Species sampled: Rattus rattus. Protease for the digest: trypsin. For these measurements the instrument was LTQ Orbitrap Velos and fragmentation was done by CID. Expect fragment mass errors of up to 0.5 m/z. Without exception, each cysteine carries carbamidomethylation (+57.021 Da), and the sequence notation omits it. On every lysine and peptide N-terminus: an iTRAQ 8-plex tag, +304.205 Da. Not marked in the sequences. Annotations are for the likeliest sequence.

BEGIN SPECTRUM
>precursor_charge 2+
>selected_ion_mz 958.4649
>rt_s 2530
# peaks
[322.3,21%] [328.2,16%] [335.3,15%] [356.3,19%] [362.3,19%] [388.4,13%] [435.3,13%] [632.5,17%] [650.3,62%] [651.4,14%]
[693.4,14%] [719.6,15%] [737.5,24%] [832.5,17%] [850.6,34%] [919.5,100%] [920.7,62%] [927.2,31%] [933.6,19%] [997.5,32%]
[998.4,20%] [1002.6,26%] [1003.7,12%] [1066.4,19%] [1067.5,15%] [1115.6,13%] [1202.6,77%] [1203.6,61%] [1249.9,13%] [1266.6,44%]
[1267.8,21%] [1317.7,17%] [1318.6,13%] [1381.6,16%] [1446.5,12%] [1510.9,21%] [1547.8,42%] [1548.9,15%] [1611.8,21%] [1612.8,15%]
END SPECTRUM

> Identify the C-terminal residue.
Arginine [R].

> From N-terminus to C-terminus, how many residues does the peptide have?
Residue count: 13.

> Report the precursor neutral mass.
Multiplying (m/z − 1.00728) by 2 gives a neutral mass of 1914.915 Da.

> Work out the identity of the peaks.
435.3 [y3 +FLR], 693.4 [y5 +EE], 919.5 [y7 +PE], 1066.4 [y8 +M(+15.99)], 1266.6 [y10 +SL], 1381.6 [y11 +D], 1510.9 [y12 +E], 650.3 [b3 +TED], 737.5 [b4 +S], 850.6 [b5 +L], 997.5 [b6 +M(+15.99)], 632.5 [b3-H2O], 719.6 [b4-H2O], 832.5 [b5-H2O], 651.4 [b3 iso1], 920.7 [y7 iso1], 998.4 [b6 iso1], 1067.5 [y8 iso1]

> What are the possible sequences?
TEDSLM(+15.99)PEEEFLR (99%)